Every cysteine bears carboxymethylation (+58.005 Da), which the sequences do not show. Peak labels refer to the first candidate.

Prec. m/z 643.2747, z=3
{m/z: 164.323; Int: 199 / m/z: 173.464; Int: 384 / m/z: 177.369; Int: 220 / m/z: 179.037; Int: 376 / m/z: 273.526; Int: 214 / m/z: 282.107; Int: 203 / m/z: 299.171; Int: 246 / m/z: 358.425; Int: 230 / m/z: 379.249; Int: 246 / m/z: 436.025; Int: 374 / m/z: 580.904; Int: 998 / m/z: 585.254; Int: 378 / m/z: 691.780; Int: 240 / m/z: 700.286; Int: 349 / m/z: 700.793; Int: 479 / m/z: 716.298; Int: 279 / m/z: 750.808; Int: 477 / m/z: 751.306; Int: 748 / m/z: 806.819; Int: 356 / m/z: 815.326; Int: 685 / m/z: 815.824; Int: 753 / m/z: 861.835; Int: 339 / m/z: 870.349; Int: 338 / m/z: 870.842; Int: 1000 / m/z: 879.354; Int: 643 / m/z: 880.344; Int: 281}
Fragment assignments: y6 = 716.30 | y10^2 = 585.25 | y12^2 +DD = 700.29 | y13^2 +T = 750.81 | y14^2 +E = 815.33 | y15^2 +Q = 879.35 | b3 +AVQ = 299.17 | y14-17^2 = 806.82 | y15-18^2 = 870.35 | y15-17^2 = 870.84 | y12^2 isotope = 700.79 | y13^2 isotope = 751.31 | y14^2 isotope = 815.82
Peptide candidates:
  AVQETDDTSHQEAACHK, 0.90
PTMs: only the fixed ones
Elemental formula: C76H118N24O33S
Calculated mass: 1926.8014 Da
Precursor error: +0.5 ppm
Matched intensity: 61%
Backbone bonds with an ion: 6 of 16
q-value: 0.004
Source protein: Alpha-1-antiproteinase (SERPINA1, P34955)
Organism: Bos taurus
Observed mass: 1926.802 Da
Residues the ladder does not order: A1-V2, T8-Q11, E12-K17

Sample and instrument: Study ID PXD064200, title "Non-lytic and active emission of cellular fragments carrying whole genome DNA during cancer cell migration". This one is from Mus musculus. EV proteins from 200 ml conditioned medium; 20 µg in-gel stacking, DTT reduction, alkylation, trypsin; C18 nanoLC 3 h gradient; Orbitrap Fusion DDA, MS1 120k, HCD 15k, top speed. The protein sample was treated with trypsin for digestion. For these measurements the instrument was Orbitrap Fusion.